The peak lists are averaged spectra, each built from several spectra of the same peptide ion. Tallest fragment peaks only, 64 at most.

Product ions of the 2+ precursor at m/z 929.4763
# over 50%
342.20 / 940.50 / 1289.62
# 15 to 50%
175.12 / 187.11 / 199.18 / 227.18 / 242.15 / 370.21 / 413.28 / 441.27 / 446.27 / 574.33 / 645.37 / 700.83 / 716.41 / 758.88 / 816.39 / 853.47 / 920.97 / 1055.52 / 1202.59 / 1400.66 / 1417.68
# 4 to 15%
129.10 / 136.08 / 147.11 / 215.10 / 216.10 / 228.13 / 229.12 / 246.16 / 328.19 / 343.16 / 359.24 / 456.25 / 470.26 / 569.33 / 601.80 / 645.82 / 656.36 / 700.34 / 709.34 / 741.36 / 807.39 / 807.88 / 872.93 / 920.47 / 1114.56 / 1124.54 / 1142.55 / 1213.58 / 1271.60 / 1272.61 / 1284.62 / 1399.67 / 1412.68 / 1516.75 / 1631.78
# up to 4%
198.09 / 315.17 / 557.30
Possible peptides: {"LLDVQSFDSHAAQSLAR": "99%"}
Matched intensity: 93%
Species: Escherichia coli
Labelled peaks: 342.20 = b3; 1289.62 = y12; 940.50 = y9; 1055.52 = y10; 1417.68 = y13; 1202.59 = y11; 716.41 = y7; 199.18 = a2; 645.37 = y6; 816.39 = y15(2+); 758.88 = y14(2+); 227.18 = b2; 853.47 = y8; 413.28 = a4; 175.12 = y1; 700.83 = y13-NH3(2+); 446.27 = y4; 1400.66 = y13-NH3; 920.97 = precursor-NH3(2+); 187.11 = int DV-CO; 441.27 = b4; 574.33 = y5; 709.34 = y13(2+); 920.47 = precursor-H2O(2+); 343.16 = int DVQ; 1631.78 = y15; 700.34 = y13-H2O(2+); 215.10 = int DV; 228.13 = int VQ; 872.93 = y16(2+); 246.16 = y2; 1399.67 = y13-H2O; 807.88 = y15-NH3(2+); 1213.58 = b11; 569.33 = b5; 456.25 = int LDVQ; 1142.55 = b10; 1272.61 = y12-NH3; 328.19 = int LDV; 1516.75 = y14; 1271.60 = y12-H2O; 359.24 = y3; 1284.62 = b12; 807.39 = y15-H2O(2+); 656.36 = b6; 1412.68 = b13; 229.12 = int LD; 1114.56 = a10; 601.80 = y11(2+); 216.10 = int QS; 1124.54 = b10-H2O; 557.30 = y5-NH3; 315.17 = int VQS; 198.09 = int QS-H2O

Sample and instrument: The sample comes from Escherichia coli. Method used for fragmentation: HCD.